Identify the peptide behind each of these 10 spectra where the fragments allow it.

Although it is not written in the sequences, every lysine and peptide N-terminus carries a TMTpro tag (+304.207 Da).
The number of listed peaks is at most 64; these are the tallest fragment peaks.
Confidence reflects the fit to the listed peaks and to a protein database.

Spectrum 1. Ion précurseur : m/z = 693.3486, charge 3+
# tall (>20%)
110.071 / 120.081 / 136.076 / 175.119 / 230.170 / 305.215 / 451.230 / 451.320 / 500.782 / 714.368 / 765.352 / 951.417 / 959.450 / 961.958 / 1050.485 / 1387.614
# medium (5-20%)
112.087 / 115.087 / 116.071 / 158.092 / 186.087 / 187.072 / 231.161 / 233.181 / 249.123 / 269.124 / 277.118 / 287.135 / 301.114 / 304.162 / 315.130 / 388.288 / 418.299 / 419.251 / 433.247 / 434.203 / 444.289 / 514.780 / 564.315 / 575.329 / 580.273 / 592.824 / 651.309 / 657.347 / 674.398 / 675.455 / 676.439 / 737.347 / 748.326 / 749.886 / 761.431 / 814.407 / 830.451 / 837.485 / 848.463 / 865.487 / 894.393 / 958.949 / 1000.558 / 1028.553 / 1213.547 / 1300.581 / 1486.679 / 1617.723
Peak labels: y1 +R 175.119, y2 +E 304.162, y3 +F 451.230, y4 +E 580.273, y5 +A 651.309, y6 +N 765.352, y7 +E 894.393, y8 +G 951.417, y9 +V 1050.485, y10 +Y 1213.547, y11 +S 1300.581, y12 +S 1387.614, y13 +V 1486.679, y14 +M 1617.723, b1^2 +R 231.161, b5 865.487, b5^2 433.247, b6 +Y 1028.553, b6^2 514.780, b7^2 +V 564.315, b8^2 +G 592.824, b9^2 +E 657.347, b10^2 +N 714.368, b11^2 +A 749.886, b12^2 +E 814.407, y1-NH3 158.092, y2-NH3 287.135, y3-NH3 434.203, y6-NH3 748.326, b2-NH3 575.329, b3-NH3 674.398, b4-NH3 761.431, b5-NH3 848.463, a6 1000.558, internal NA 186.087, internal GE 187.072, internal EF-CO 249.123, internal EF 277.118, internal GEN 301.114, internal ENA 315.130, immonium R-NH3 112.087, immonium F 120.081, immonium Y 136.076, intact tag 305.215
Shortlist:
  RMVSSYVGENAEFER, probability 99%
Mods: only the fixed ones | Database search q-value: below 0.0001 | Source protein: Succinyl-CoA:3-ketoacid coenzyme A transferase 1, mitochondrial (OXCT1, P55809)

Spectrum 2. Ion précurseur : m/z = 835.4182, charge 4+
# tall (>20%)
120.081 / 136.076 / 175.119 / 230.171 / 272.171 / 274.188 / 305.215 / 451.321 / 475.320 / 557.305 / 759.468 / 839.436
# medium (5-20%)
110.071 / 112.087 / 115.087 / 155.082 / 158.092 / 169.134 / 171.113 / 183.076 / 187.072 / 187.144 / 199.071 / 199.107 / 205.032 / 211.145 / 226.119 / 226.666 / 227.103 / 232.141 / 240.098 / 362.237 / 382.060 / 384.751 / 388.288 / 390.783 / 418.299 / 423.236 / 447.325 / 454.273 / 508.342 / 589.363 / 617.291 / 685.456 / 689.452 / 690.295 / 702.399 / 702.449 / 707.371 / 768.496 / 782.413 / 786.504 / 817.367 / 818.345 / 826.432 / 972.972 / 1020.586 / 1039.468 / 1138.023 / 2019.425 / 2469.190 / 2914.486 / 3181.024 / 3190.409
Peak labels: y1 +R 175.119, y2 +V 274.188, y5 +PAD 557.305, y7 +PQ 782.413, y8 +G 839.436, b1 +G 362.237, b2 +L 475.320, b4 +PI 685.456, b5 +T 786.504, y1-NH3 158.092, b5-H2O 768.496, a2 447.325, immonium R-NH3 112.087, immonium F 120.081, intact tag 305.215
Shortlist:
  GLPITITESDIREMM[+15.9949]ESFEGPQPADVR, probability 50%
  GLPITITESDIREM[+15.9949]MESFEGPQPADVR, probability 40%
Too few site-determining ions to place the modification firmly.
Source protein: RNA-binding protein 5 (RBM5, P52756)

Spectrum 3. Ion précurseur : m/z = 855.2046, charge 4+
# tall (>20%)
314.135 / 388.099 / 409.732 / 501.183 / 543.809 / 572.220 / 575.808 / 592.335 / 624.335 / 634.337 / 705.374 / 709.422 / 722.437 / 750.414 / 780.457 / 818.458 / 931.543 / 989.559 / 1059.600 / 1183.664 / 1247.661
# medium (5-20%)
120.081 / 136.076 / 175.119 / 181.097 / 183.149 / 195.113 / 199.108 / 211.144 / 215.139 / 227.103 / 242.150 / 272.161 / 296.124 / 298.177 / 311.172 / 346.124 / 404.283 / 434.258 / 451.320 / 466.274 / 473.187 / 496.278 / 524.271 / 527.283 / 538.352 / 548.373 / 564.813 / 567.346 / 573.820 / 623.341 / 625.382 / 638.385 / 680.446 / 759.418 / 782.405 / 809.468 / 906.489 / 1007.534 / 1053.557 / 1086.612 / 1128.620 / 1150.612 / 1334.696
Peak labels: y1 +K 451.320, y2 +S 538.352, y3 +S 625.382, y4 +P 722.437, y5 +S 809.468, y7 +PM[+15.9949] 1053.557, y7^2 527.283, y8 +P 1150.612, y8^2 575.808, y9 +P 1247.661, y9^2 624.335, b1 +E 434.258, b3 +AE 634.337, b4 +A 705.374, b5 +L 818.458, b6 +L 931.543, b7 +Q 1059.600, b10 +SMG 1334.696, y7-CH4SO 989.559, y8-CH4SO 1086.612, y8-CH4SO^2 543.809, y9-CH4SO 1183.664, y9-CH4SO^2 592.335, b8-H2O 1128.620, internal TP-H2O 181.097, internal PI-CO 183.149, internal PP 195.113, internal TP 199.108, internal PI 211.144, internal LT 215.139, internal PE 227.103, internal LQ 242.150, internal GLT 272.161, internal PES-H2O 296.124, internal SPI 298.177, internal PES 314.135, internal PESPI 524.271, internal PESPIV 623.341
Shortlist:
  EAEALLQSMGLTPESPIVPPPM[+15.9949]SPSSK, probability 99%
Mods: oxidation on M22 | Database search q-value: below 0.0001 | Source protein: Isoform 2B of Cytoplasmic dynein 1 intermediate chain 2 (DYNC1I2, Q13409-2)

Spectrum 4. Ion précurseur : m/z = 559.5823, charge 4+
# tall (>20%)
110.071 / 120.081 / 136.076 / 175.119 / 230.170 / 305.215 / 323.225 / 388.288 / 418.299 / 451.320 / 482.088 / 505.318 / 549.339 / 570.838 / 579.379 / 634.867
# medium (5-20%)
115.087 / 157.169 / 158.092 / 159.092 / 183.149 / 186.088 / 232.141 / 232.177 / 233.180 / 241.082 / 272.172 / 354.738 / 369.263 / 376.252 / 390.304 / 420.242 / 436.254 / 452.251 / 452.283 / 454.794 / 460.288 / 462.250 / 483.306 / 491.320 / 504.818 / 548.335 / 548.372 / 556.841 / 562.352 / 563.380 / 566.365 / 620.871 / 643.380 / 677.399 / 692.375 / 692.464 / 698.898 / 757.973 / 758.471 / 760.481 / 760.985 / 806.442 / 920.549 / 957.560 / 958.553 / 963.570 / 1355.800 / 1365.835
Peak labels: y1 +K 451.320, y2 +Q 579.379, y3 +L 692.464, b1^2 +K 369.263, b3^2 +GN 454.794, b4^2 +T 505.318, b5^2 +M 570.838, b6^2 +Q 634.867, b7^2 +Q 698.898, y2-NH3 562.352, immonium F 120.081, intact tag 305.215
Shortlist:
  KGNTMQQFLQK, probability 99%
Mods: only the fixed ones | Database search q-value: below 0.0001 | Source protein: Protein FAM50A (FAM50A, Q14320)

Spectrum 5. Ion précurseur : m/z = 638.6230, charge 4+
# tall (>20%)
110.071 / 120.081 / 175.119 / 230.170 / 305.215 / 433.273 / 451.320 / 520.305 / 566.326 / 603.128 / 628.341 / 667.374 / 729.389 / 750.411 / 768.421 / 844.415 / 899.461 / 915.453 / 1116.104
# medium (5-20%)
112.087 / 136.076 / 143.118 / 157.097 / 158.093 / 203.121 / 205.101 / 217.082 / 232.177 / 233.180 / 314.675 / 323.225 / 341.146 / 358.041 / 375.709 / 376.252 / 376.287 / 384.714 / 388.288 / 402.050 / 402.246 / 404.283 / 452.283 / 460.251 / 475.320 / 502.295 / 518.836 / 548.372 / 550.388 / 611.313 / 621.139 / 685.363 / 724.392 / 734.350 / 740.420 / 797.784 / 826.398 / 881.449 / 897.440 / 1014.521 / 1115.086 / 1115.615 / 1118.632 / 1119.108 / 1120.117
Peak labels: y1 +R 175.119, y4 +GLD 460.251, b1 +V 404.283, b2 +A 475.320, b4^2 +KE 518.836, y1-NH3 158.093, a1 376.287, immonium R-NH3 112.087, immonium Y 136.076, intact tag 305.215
Shortlist:
  VAKEYETVMKGLDR, probability 90%
Mods: only the fixed ones | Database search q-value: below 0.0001 | Source protein: Cleavage stimulation factor subunit 3 (CSTF3, Q12996)

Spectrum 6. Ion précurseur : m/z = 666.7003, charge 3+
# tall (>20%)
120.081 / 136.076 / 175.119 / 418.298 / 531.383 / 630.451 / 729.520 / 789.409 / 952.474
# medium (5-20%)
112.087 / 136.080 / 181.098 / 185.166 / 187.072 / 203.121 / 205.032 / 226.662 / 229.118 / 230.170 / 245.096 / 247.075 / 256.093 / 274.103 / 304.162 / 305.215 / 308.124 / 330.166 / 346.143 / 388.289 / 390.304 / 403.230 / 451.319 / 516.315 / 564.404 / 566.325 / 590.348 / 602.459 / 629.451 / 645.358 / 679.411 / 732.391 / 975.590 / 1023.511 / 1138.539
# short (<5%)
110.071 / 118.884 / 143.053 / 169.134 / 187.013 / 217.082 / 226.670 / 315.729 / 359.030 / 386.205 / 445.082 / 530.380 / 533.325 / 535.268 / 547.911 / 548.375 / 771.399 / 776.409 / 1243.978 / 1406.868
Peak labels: y1 +R 175.119, y2 +E 304.162, y3 +V 403.230, y4 +L 516.315, y5 +E 645.358, y6 +S 732.391, y7 +G 789.409, y8 +Y 952.474, y9 +A 1023.511, y10 +D 1138.539, b1 +I 418.298, b2 +I 531.383, b3 +V 630.451, b4 +V 729.520, b6 +MD 975.590, y3-NH3 386.205, y7-H2O 771.399, a1 390.304, a3 602.459, internal DA 187.072, internal SE 217.082, internal VE 229.118, internal MD 247.075, internal GSE-H2O 256.093, internal GSE 274.103, internal YGS 308.124, internal SEL 330.166, internal VMD 346.143, immonium R-NH3 112.087, immonium Y 136.076, intact tag 305.215
Shortlist:
  IIVVMDAYGSELVER, probability 99%
Mods: only the fixed ones | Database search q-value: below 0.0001 | Source protein: Long-chain-fatty-acid--CoA ligase 1 (ACSL1, P33121)

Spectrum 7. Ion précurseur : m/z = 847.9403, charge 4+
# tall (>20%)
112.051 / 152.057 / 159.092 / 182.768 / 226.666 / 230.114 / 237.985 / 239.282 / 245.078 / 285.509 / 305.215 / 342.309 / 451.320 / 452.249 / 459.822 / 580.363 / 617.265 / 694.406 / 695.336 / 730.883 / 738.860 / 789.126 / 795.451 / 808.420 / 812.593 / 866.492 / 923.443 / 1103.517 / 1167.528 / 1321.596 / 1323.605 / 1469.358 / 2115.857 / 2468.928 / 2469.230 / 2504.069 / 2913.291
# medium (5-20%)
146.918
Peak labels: y1 +K 451.320, y2 +E 580.363, y4 +GG 694.406, y5 +T 795.451, y6 +A 866.492, b1 +M[+15.9949] 452.249, b3 +QD 695.336, b4 +L 808.420, b5 +D 923.443, b7-CH4SO 1103.517, b9-H2O 1321.596, internal TQ 230.114, internal DE 245.078, immonium W 159.092, intact tag 305.215
Shortlist:
  M[+15.9949]QDLDEDATLTQLATAWVSLATGGEK, probability 90%
Mods: oxidation on M1 | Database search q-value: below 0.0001 | Source protein: Coatomer subunit epsilon (COPE, O14579)

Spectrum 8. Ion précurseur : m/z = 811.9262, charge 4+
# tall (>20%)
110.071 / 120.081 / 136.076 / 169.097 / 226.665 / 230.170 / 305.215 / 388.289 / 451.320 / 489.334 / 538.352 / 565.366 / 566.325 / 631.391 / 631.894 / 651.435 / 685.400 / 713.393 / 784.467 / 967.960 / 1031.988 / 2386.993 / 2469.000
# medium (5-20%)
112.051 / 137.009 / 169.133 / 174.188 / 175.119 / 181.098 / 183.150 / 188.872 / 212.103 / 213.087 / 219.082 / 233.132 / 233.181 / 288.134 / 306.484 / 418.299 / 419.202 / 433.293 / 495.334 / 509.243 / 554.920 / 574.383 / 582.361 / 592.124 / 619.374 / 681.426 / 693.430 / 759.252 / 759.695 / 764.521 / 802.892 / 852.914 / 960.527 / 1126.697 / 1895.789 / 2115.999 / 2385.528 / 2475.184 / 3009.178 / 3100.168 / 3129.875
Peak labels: y1 +K 451.320, y2 +S 538.352, y3 +L 651.435, y4 +L 764.521, b11^2 852.914, b13^2 +TE 967.960, b14^2 +Q 1031.988, immonium F 120.081, immonium Y 136.076, intact tag 305.215
Shortlist:
  VTYMEEERNFTTEQVTAM[+15.9949]LLSK, probability 90%
Mods: oxidation on M18 | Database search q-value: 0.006 | Source protein: Heat shock 70 kDa protein 4 (HSPA4, P34932)

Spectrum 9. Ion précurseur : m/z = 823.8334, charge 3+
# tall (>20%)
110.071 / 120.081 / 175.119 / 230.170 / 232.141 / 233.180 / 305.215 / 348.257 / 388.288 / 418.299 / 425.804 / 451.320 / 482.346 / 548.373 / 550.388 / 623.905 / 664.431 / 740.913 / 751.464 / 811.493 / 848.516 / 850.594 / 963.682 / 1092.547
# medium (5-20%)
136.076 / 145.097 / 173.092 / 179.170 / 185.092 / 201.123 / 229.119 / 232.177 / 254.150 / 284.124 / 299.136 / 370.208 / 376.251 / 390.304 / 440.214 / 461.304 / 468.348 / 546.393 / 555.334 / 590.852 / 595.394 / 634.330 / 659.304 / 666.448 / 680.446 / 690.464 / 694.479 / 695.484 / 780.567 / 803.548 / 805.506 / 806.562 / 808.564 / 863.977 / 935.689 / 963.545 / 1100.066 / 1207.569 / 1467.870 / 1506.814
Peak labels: y1 +K 451.320, y2 +V 550.388, y3 +N 664.431, y4 +S 751.464, y5 +P 848.516, y6 +D 963.545, y11 1506.814, b1 +L 418.299, b2 +K 850.594, b2^2 425.804, b3 +I 963.682, b3^2 482.346, b5^2 +PE 595.394, b6^2 +G 623.905, b7^2 +L 680.446, b9^2 +FD 811.493, a1 390.304, a3 935.689, internal PS 185.092, internal PEG 284.124, internal PSN 299.136, internal KI 546.393, internal PEGLFD 659.304, immonium F 120.081, intact tag 305.215
Shortlist:
  LKIPEGLFDPSNVK, probability 99%
Mods: only the fixed ones | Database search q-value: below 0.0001 | Source protein: Actin-like protein 6A (ACTL6A, O96019)

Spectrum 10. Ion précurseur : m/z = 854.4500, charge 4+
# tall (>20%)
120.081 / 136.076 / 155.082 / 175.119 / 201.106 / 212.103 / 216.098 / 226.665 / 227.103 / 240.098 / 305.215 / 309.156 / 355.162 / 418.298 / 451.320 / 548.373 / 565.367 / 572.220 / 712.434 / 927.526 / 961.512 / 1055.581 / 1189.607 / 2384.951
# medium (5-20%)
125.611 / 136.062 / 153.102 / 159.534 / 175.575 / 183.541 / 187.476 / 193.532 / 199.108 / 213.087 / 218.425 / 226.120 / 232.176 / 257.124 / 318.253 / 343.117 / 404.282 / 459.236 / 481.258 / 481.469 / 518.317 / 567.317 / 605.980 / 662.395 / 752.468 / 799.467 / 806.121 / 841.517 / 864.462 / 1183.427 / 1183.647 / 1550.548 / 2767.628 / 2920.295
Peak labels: y1 +R 175.119, y5 662.395, y7 +SD 864.462, y8 +P 961.512, y8^2 481.258, y10 +PM 1189.607, b1 +L 418.298, b2 +F 565.367, b3 +F 712.434, b4 +S 799.467, b5 +Q 927.526, b6 +Q 1055.581, b7 +Q 1183.647, internal GPG 212.103, internal GPA 226.120, internal PGPG 309.156, internal QPE 355.162, internal PEQLV 567.317, immonium F 120.081, intact tag 305.215
Shortlist:
  LFFSQQQPEQLVPGPGPAPMPSDFQVLR, probability 90%
Mods: only the fixed ones | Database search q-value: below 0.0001 | Source protein: GDH/6PGL endoplasmic bifunctional protein (H6PD, O95479)

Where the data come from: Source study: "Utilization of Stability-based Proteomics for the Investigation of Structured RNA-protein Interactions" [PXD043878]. Sample species: Homo sapiens. Sample conditions: strain: LNCaP; material: nuclear lysate. Proteins were proteolysed with trypsin. The instrument in this experiment was Orbitrap Exploris 480; ions were fragmented by HCD.